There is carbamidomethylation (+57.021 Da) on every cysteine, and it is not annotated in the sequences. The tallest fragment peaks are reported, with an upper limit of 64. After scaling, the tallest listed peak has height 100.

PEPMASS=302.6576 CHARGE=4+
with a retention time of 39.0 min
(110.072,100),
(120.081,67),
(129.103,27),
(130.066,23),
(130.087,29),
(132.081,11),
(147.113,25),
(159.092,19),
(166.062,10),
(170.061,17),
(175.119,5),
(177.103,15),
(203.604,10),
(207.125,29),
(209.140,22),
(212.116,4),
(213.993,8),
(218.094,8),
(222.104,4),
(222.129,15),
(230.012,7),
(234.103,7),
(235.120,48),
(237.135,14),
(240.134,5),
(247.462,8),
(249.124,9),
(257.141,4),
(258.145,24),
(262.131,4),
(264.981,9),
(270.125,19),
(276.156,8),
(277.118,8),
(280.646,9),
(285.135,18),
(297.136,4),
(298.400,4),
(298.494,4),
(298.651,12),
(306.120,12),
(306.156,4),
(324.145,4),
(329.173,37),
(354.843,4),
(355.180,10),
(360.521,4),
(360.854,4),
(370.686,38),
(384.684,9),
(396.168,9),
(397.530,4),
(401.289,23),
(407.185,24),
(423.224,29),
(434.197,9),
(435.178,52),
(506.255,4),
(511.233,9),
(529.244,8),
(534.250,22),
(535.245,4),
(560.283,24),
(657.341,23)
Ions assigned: 110.072 is imm. H; 120.081 is imm. F; 435.178 is b3-NH3; 235.120 is PH internal; 329.173 is y5++; 130.087 is y1-NH3; 423.224 is y3; 207.125 is PH-CO internal; 129.103 is y1-H2O; 147.113 is y1; 560.283 is y4; 258.145 is y2-H2O; 657.341 is y5; 209.140 is HV-CO internal; 534.250 is b4-NH3; 159.092 is imm. W; 285.135 is HF internal; 237.135 is HV internal; 203.604 is y3-NH3++; 384.684 is b6-NH3++; 511.233 is PHFE internal; 280.646 is y4++; 249.124 is FE-CO internal; 434.197 is b3-H2O; 218.094 is b3-NH3++; 276.156 is y2; 277.118 is FE internal; 360.854 is y8+++ isotope; 298.494 is y7+++; 297.136 is b2-H2O; 212.116 is y3++; 360.521 is y8+++; 324.145 is WH internal; 257.141 is HF-CO internal; 298.400 is prec-NH3++++
Assignment: QWHVPHFEK
Confidence in the match: near certain, 99%
PTMs: none; Monoisotopic mass: 1206.5934 Da; Intensity explained: 69%; Bonds covered: 7 of 8; From protein: Spermatogenesis-associated protein 20 (SPATA20, Q8TB22); Position in protein: 325-333; Organism: Homo sapiens; Precursor neutral mass: 1206.601 Da

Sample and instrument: organism=Homo sapiens. Proteolysis was carried out with trypsin. MS/MS fragmentation: HCD.